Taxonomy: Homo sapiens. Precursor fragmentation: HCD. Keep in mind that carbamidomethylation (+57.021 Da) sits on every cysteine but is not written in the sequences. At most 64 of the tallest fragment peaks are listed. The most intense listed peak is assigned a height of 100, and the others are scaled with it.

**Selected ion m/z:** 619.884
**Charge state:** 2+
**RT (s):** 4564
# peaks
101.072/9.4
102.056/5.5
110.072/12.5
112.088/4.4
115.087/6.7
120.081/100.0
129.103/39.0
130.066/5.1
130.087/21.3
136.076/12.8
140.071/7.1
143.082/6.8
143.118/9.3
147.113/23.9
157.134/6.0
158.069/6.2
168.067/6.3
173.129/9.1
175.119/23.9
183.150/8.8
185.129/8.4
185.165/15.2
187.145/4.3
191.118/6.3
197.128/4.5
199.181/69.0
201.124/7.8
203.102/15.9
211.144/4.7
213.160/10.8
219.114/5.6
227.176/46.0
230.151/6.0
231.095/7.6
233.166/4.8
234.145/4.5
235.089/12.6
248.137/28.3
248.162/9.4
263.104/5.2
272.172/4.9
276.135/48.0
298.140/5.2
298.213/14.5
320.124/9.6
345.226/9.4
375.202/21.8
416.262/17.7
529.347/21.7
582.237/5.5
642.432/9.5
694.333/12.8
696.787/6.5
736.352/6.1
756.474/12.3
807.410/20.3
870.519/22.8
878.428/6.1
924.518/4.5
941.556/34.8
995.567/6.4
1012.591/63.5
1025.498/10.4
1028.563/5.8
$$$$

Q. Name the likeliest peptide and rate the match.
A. LLAANNLLAGLR
Confidence: 99%

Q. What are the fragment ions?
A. imm. R-NH3 = 112.088, y1 = 175.119, a2 = 199.181, b2 = 227.176, b3 = 298.213, y3 = 345.226, y4 = 416.262, y5 = 529.347, y6 = 642.432, y7 = 756.474, y8 = 870.519, y9 = 941.556, y10-NH3 = 995.567, y10 = 1012.591

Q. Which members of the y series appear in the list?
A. y1, y3, y4, y5, y6, y7, y8, y9 and y10.

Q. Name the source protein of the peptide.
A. Glyoxylate reductase/hydroxypyruvate reductase (GRHPR, Q9UBQ7), residues 307 to 318.

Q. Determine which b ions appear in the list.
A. b2 and b3.